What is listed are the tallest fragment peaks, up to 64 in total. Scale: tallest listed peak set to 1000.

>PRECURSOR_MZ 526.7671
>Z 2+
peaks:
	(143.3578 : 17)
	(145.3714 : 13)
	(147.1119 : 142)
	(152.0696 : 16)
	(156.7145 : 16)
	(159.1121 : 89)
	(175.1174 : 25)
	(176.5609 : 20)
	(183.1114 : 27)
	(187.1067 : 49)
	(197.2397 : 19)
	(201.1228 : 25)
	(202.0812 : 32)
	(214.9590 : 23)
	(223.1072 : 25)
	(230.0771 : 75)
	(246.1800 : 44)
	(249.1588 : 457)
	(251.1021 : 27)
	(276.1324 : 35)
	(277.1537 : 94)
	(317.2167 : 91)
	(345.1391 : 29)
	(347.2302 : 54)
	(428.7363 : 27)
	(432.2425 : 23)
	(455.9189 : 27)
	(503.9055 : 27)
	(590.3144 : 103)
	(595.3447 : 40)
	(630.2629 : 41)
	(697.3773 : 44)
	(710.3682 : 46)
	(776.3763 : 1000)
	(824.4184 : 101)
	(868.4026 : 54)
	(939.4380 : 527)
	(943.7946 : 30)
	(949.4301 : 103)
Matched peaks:
mz,ion
147.1119,y1+
246.1800,y2+
317.2167,y3+
432.2425,y4+
590.3144,y6+
776.3763,y8+
939.4380,y9+
277.1537,b2+
249.1588,a2+
345.1391,internal GESA
Putative peptide: IYGESADAVK
Estimated probability: 0.99
Theoretical neutral mass: 1051.5186 Da
Matched intensity: 69%
Bond coverage: 7 of 9
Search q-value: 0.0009
Protein's organism: Homo sapiens
Precursor neutral mass: 1051.520 Da
Order not shown by the fragments: G3-E4, S5-A6

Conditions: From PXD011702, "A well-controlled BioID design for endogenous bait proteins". The sample material stems from Homo sapiens. The study develops a BioID proximity-labelling design for endogenous p53 in which a T2A-BirA* module is knocked into the TP53 locus and a base editor converts T2A cleavage into a p53-BirA* fusion, giving isogenic control and bait populations. Endogenous-design samples are compared with forced overexpression of p53-BirA* and parental controls by label-free quantification after doxorubicin treatment, in biological triplicate. The sample: strain: HCT116; material: cells; treatment: doxorubicin and biotin; dose: doxorubicin 1 µM; biotin 50 µM; time: 24 h; medium: McCoy's 5A with dialyzed FBS; extract: streptavidin enrichment of biotinylated proteins. The peptides result from digestion with trypsin. Source instrument: Q Exactive. The peak lists were processed by MaxQuant, which moves fragments of known charge to their 1+ m/z.